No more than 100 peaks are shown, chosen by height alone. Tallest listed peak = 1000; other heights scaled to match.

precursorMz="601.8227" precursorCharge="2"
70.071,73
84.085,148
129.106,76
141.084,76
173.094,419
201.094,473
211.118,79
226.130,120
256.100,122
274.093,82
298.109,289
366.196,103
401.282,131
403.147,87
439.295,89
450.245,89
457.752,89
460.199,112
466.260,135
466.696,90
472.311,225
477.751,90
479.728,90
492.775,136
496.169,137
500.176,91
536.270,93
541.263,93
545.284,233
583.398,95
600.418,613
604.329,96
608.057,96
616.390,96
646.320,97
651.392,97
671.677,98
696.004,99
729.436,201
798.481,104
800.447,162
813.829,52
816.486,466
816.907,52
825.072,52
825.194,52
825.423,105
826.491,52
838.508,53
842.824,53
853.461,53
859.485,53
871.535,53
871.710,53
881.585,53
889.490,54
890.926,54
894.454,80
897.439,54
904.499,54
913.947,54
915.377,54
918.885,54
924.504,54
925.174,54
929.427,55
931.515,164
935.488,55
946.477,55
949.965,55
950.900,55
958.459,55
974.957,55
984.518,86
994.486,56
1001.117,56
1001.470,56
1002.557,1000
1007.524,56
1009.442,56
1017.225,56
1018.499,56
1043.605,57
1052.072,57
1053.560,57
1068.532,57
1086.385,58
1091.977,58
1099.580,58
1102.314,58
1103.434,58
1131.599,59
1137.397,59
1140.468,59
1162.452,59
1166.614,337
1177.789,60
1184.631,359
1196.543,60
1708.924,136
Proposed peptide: AEADSEKARLL (very strong)
Modified residues: none; Calculated monoisotopic mass: 1201.6303 Da; Backbone bonds with an ion: 7 of 10; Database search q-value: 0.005; Protein match: Outer dense fiber protein 2 (ODF2, Q5BJF6); Residues: 298-308; Taxon: Homo sapiens
Fragment assignments:
y9 1002.557
y7 816.486
a2 173.094
y8 931.515
y9-H2O++ 492.775
y8++ 466.260
y3 401.282
int(DSEK) 460.199
y7-H2O 798.481
b10++ 536.270
b9++ 479.728
y8-NH3++ 457.752
y10 1131.599
b9 958.459

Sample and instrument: Source species: Homo sapiens. Conditions of this sample: strain: LCL 721.220; material: B-lymphoblast cell line; genotype: HLA-B*44:02 with tapasin; extract: MHC class I immunoaffinity purified peptides, acid eluted; fraction: 2. No protease digestion was performed before the peptides were measured. Instrument used: TripleTOF 5600.